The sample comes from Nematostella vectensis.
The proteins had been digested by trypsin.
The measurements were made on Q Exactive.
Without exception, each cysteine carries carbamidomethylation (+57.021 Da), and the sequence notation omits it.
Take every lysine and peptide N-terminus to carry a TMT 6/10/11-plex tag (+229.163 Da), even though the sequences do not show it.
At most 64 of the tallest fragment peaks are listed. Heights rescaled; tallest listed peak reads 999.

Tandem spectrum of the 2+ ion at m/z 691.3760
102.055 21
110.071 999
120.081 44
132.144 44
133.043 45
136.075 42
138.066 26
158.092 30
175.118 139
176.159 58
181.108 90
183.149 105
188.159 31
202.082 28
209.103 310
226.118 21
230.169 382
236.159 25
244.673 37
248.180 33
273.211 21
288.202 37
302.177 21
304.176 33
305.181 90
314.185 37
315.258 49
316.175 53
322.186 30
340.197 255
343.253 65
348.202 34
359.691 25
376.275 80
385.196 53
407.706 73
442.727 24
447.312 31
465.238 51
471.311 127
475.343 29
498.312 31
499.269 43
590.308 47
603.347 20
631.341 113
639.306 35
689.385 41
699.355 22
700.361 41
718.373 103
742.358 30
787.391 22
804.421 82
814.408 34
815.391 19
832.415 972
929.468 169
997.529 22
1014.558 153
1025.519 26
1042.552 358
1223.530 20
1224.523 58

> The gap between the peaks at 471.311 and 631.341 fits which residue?
Observed difference: 160.030. Matching residue: cysteine (C) with carbamidomethylation. Residue mass: 160.031.

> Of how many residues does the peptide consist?
It contains 10 residues.

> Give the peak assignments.
110.071 immonium H, 832.415 b5, 230.169 intact tag, 1042.552 b7, 209.103 int. HA, 340.197 y3, 929.468 b6, 1014.558 a7, 471.311 b2, 631.341 b3, 718.373 b4, 181.108 int. HA-CO, 804.421 a5, 343.253 b1, 315.258 a1, 590.308 b8++, 133.043 immonium C(cam), 700.361 b4-H2O, 348.202 int. PIH, 814.408 b5-H2O, 322.186 y3-H2O, 202.082 int. SN, 1025.519 b7-NH3, 603.347 a3, 815.391 b5-NH3

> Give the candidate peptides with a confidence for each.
{"IQCSNPIHAL": "99%"}

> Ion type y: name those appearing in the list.
y3.

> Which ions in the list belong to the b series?
b1, b2, b3, b4, b5, b6, b7 and b8.